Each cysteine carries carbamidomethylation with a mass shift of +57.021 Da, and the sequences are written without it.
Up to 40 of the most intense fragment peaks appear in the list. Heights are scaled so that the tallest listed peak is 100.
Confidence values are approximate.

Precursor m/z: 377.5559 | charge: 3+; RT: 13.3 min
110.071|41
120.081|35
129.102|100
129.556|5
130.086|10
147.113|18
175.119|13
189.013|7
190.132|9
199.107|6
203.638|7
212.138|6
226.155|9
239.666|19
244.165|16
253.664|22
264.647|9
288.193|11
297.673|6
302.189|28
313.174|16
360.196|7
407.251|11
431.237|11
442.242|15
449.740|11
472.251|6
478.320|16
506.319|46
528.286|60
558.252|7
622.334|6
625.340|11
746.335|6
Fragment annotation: {"y1 +R": 175.119, "y3 +QG": 360.196, "y4 +A": 431.237, "y5 +P": 528.286, "y5++": 264.647, "y6 +P": 625.340, "y6++": 313.174, "b3 +HRL": 407.251, "b4 +V": 506.319, "b4++": 253.664, "b5++ +P": 302.189, "imm H": 110.071}
Peptide call: HRLVPPAQGR
Est. probability: 99%
PTMs: none
Theoretical neutral mass: 1129.6469 Da
Bond coverage: 6 of 9
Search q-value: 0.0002
Residues whose order the peaks leave open: H1-L3, Q8-G9

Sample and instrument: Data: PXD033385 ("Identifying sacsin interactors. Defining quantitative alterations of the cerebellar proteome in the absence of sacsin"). Species in the dataset: Homo sapiens and Mus musculus. Mouse cerebellum lysed in 8 M urea, in-solution trypsin digestion, label-free nLC-ESI-MS/MS on Orbitrap Exploris 480; sacsin immunoprecipitation eluates from differentiated SH-SY5Y cells analysed on Q Exactive HF. The sample: strain: C57BL/6; material: cerebellum; genotype: wild type; extract: whole tissue lysate (8 M urea); method: Orbitrap Exploris 480. The proteins underwent trypsin digestion. Fragmentation = HCD.